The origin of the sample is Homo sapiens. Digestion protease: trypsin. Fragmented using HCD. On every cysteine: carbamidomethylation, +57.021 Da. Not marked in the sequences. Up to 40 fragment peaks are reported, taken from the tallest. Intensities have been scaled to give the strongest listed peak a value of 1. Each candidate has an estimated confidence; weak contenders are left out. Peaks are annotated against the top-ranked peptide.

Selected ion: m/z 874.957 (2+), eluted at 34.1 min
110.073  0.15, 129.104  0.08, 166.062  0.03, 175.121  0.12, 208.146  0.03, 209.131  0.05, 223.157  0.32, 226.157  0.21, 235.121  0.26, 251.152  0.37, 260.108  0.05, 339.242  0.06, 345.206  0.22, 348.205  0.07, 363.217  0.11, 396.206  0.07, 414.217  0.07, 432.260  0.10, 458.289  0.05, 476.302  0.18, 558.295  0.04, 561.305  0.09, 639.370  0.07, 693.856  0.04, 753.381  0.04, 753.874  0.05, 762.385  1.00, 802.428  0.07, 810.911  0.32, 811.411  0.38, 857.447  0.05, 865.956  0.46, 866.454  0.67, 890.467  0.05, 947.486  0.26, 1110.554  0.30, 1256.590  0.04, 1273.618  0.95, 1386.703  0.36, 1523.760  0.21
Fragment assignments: 110.073 H immonium, 175.121 y1, 208.146 b2-H2O, 209.131 b2-NH3, 223.157 internal HI-CO, 226.157 b2, 235.121 internal PH, 251.152 internal HI, 345.206 b3-H2O, 348.205 internal PHI, 363.217 b3, 414.217 internal HIY, 432.260 y3, 458.289 b4-H2O, 476.302 b4, 561.305 y4, 639.370 b5, 693.856 y11^2, 753.381 y12-H2O^2, 753.874 y12-NH3^2, 762.385 y12^2, 802.428 b6, 810.911 y13^2, 811.411 y13^2+i, 865.956 p-H2O^2, 866.454 p-NH3^2, 890.467 y7, 947.486 y8, 1110.554 y9, 1256.590 y10-NH3, 1273.618 y10, 1386.703 y11, 1523.760 y12
Candidate sequences:
1. KPHIYYGSLEEKER 0.99
Modified residues: none; Monoisotopic mass: 1747.8893 Da; Matched intensity: 95%; Protein's organism: Homo sapiens; Measured neutral mass: 1747.899 Da; Order not shown by the fragments: S8-E10, K12-E13